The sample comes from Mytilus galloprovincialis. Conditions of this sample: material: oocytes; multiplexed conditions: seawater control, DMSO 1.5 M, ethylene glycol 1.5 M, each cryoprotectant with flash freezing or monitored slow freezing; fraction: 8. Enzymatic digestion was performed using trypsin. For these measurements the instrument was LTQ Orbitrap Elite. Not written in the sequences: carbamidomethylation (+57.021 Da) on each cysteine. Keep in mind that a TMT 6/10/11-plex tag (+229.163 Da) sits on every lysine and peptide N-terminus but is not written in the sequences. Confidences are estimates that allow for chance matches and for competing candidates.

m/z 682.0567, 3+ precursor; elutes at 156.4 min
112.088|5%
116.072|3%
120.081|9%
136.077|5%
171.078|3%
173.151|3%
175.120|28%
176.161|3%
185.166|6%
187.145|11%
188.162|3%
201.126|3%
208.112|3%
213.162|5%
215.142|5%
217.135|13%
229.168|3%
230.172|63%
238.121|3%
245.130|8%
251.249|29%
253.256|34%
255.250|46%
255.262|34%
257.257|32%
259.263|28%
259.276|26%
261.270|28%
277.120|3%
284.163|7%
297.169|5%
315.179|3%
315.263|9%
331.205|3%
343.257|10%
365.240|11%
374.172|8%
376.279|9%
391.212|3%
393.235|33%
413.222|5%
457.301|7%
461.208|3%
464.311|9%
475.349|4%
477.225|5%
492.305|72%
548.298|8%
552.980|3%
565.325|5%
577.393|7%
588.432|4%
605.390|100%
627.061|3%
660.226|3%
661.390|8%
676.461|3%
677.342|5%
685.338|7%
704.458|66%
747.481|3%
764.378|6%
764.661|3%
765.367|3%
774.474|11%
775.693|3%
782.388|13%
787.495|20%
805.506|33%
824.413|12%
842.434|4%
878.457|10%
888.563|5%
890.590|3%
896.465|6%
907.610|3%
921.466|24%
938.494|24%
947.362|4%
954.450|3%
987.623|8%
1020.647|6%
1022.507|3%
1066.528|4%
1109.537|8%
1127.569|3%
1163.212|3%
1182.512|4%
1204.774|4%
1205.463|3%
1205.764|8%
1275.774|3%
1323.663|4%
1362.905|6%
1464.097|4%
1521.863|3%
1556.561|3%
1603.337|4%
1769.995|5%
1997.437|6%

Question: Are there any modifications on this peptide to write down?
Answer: None.

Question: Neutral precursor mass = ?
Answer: Multiplying (m/z − 1.00728) by 3 gives a neutral mass of 2043.148 Da.

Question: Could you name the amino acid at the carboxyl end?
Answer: R, that is, arginine.

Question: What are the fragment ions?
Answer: 175.120: y1 +R, 565.325: y4 +SFR, 938.494: y7 +PFE, 393.235: b1 +Y, 492.305: b2 +V, 605.390: b3 +L, 704.458: b4 +V, 805.506: b5 +T, 548.298: y4-NH3, 677.342: y5-NH3, 824.413: y6-NH3, 921.466: y7-NH3, 1022.507: y8-NH3, 1109.537: y9-NH3, 787.495: b5-H2O, 987.623: b7-H2O, 365.240: a1, 464.311: a2, 577.393: a3, 676.461: a4, 185.166: int(VL-CO), 187.145: int(TL-CO), 201.126: int(VT), 213.162: int(VL), 215.142: int(TL), 217.135: int(PF-CO), 245.130: int(PF), 277.120: int(FE), 374.172: int(PFE), 391.212: int(SFR), 461.208: int(PFES), 764.378: int(PFESFR), 112.088: R-NH3 immonium, 120.081: F immonium, 136.077: Y immonium, 230.172: tag ion

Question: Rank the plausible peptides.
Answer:
- YVLVTLSTPFESFRR	0.99

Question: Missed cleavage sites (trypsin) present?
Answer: missed=1; after R14.

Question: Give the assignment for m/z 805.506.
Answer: The peak at m/z 805.506 belongs to b5, i.e. the first 5 residues (YVLVT), charge 1+.

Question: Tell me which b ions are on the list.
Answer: b1, b2, b3, b4 and b5.

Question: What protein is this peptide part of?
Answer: Vitellinogen open beta-sheet domain-containing protein (MGAL_10B011716, A0A8B6HL13), residues 1210 to 1224; it is shared, with other genes numbering 1.